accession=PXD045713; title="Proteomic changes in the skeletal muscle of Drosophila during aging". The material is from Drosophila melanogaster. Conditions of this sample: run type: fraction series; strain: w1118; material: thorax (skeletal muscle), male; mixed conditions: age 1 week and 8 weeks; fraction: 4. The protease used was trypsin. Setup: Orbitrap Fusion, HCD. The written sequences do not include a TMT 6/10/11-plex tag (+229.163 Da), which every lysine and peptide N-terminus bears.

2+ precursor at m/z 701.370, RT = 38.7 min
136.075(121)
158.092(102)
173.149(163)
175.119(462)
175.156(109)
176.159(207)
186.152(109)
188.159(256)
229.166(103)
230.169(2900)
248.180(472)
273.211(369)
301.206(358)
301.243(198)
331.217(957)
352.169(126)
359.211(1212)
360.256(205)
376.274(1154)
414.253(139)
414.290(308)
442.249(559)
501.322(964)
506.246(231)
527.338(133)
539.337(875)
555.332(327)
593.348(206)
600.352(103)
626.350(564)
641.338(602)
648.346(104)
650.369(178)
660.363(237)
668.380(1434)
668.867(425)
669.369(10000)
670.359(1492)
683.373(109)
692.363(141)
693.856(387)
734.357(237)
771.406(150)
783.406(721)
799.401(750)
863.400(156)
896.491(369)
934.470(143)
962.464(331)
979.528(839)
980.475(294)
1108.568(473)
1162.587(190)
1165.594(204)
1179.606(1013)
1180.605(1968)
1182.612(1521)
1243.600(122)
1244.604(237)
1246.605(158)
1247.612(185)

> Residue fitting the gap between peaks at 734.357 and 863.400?
Gap: 129.043 | Match: glutamate (E) | Residue mass: 129.043

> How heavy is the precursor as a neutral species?
1400.725 Da, calculated as (m/z − 1.00728) × 2.

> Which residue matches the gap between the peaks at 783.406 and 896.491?
That is a gap of 113.085, so it matches leucine or isoleucine (L/I) (residue mass 113.084).

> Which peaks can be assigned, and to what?
m/z 376.274: y1
m/z 539.337: y2
m/z 668.380: y3
m/z 783.406: y4
m/z 896.491: y5
m/z 359.211: b1
m/z 506.246: b2
m/z 734.357: b4
m/z 863.400: b5
m/z 650.369: y3-H2O
m/z 979.528: y6-CH4SO
m/z 442.249: b2-CH4SO
m/z 555.332: b3-CH4SO
m/z 670.359: b4-CH4SO
m/z 799.401: b5-CH4SO
m/z 962.464: b6-CH4SO
m/z 331.217: a1
m/z 669.369: parent-CH4SO++
m/z 692.363: parent-H2O++
m/z 136.075: imm. Y
m/z 230.169: tag ion

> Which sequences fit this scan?
EM(ox)IDEYK
Reliability: very strong

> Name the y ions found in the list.
y1, y2, y3, y4 and y5.

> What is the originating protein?
SD23213p (Fim-RD, D0IQI3), residues 58 to 64; the same sequence is also encoded elsewhere (other genes: 2).

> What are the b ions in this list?
b1, b2, b4 and b5.